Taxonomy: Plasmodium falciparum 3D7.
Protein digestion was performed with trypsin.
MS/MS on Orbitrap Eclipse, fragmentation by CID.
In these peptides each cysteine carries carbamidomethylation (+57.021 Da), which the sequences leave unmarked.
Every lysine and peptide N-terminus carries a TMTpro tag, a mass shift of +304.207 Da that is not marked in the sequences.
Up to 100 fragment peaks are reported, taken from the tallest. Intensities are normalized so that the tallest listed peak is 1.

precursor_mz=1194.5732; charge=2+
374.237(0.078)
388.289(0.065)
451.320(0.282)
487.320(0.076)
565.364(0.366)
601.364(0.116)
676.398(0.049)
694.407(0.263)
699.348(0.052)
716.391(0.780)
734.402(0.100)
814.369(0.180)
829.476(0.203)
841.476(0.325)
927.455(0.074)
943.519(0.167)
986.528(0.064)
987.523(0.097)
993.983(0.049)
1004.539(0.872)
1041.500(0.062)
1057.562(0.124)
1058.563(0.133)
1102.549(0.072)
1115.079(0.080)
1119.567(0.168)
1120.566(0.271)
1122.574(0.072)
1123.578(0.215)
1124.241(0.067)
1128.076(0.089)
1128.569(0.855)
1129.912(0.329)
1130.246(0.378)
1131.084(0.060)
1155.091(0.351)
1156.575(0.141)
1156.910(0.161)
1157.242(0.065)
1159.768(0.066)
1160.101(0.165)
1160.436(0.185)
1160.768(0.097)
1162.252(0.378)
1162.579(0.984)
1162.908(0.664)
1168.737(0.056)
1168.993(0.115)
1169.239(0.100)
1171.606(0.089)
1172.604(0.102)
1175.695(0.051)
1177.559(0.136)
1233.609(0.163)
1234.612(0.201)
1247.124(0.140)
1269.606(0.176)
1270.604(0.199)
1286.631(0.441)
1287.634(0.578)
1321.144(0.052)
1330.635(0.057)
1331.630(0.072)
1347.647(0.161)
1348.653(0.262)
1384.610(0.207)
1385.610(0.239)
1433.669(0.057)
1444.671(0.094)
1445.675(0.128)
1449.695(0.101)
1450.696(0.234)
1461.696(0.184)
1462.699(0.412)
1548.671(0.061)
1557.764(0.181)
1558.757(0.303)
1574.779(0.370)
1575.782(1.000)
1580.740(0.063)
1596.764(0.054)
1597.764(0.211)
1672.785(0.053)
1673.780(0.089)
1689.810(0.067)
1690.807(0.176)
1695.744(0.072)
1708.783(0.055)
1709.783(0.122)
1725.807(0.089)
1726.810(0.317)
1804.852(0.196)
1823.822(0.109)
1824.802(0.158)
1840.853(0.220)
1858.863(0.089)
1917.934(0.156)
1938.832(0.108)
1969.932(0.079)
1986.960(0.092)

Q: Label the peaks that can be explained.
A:
m/z 451.320: y1 +K
m/z 565.364: y2 +N
m/z 694.407: y3 +E
m/z 841.476: y4 +F
m/z 1004.539: y5 +Y
m/z 1119.567: y6 +D
m/z 1233.609: y7 +N
m/z 1347.647: y8 +N
m/z 1461.696: y9 +N
m/z 1574.779: y10 +L
m/z 1689.810: y11 +D
m/z 699.348: b3 +S(ph)LN
m/z 814.369: b4 +D
m/z 927.455: b5 +L
m/z 1041.500: b6 +N
m/z 1384.610: b9 +NND
m/z 676.398: y3-H2O
m/z 986.528: y5-H2O
m/z 1102.549: y6-NH3
m/z 1330.635: y8-NH3
m/z 1444.671: y9-NH3
m/z 1557.764: y10-NH3
m/z 1672.785: y11-NH3
m/z 487.320: b2-H3PO4
m/z 601.364: b3-H3PO4
m/z 716.391: b4-H3PO4
m/z 829.476: b5-H3PO4
m/z 943.519: b6-H3PO4
m/z 1057.562: b7-H3PO4
m/z 1171.606: b8-H3PO4
m/z 1286.631: b9-H3PO4
m/z 1449.695: b10-H3PO4
m/z 1596.764: b11-H3PO4
m/z 1725.807: b12-H3PO4
m/z 1058.563: b7-H3PO4 isotope
m/z 1172.604: b8-H3PO4 isotope
m/z 1234.612: y7 isotope
m/z 1287.634: b9-H3PO4 isotope
m/z 1331.630: y8-NH3 isotope
m/z 1348.653: y8 isotope
m/z 1385.610: b9 isotope
m/z 1445.675: y9-NH3 isotope
m/z 1558.757: y10-NH3 isotope
m/z 1673.780: y11-NH3 isotope

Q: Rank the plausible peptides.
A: S(ph)LNDLNNNDYFENK
How sure: near certain
Other contenders: none close